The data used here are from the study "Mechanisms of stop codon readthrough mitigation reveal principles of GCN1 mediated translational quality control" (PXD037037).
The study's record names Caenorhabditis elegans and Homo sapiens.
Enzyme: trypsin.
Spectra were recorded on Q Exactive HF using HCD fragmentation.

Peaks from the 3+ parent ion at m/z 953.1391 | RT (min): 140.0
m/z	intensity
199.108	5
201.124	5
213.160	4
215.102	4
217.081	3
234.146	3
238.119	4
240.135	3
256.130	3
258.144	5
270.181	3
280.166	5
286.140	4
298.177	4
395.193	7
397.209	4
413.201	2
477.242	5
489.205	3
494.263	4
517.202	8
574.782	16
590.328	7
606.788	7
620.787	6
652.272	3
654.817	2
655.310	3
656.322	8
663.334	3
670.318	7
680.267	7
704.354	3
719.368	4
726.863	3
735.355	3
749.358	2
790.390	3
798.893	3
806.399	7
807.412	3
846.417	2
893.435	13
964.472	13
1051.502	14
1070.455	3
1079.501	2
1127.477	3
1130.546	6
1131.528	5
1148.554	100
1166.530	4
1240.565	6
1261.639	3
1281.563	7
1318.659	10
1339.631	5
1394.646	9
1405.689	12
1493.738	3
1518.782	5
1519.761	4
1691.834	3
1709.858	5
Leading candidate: TDYHYKFDGLVLSGLPSASSELSQSR 99%
Mods: none
Chemical formula: C126H193N33O43
Error: +0.9 ppm
Matched intensity: 78%
Backbone bonds with an ion: 18 of 25
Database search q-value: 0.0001
Protein: Vitellogenin-2 (vit-2, P05690)
Residues: 28-53
Measured neutral mass: 2856.395 Da
Order not fixed by the main ion series: T1-D2, Y3-H4, K6-D8, S23-R26
Assigned peaks: {"internal LS": 201.12, "internal LV": 213.16, "b2": 217.08, "internal PSA-H2O": 238.12, "internal LSG-H2O": 240.14, "internal PSA": 256.13, "internal LSG": 258.14, "internal GLV": 270.18, "internal LPS-H2O": 280.17, "internal DGL": 286.14, "internal LPS": 298.18, "y7-NH3++": 395.19, "y4": 477.24, "b4": 517.20, "y11++": 574.78, "y5": 590.33, "b10++": 620.79, "a5": 652.27, "b11++": 670.32, "b5": 680.27, "y6": 719.37, "b12++": 726.86, "b14++": 798.89, "y7": 806.40, "b15-H2O++": 846.42, "y8": 893.44, "y9": 964.47, "y10": 1051.50, "b8": 1070.46, "b9": 1127.48, "y11-H2O": 1130.55, "y11-NH3": 1131.53, "y11": 1148.55, "b10": 1240.57, "y12": 1261.64, "y13": 1318.66, "b11": 1339.63, "y14": 1405.69, "y15": 1518.78, "b15-H2O": 1691.83, "b15": 1709.86}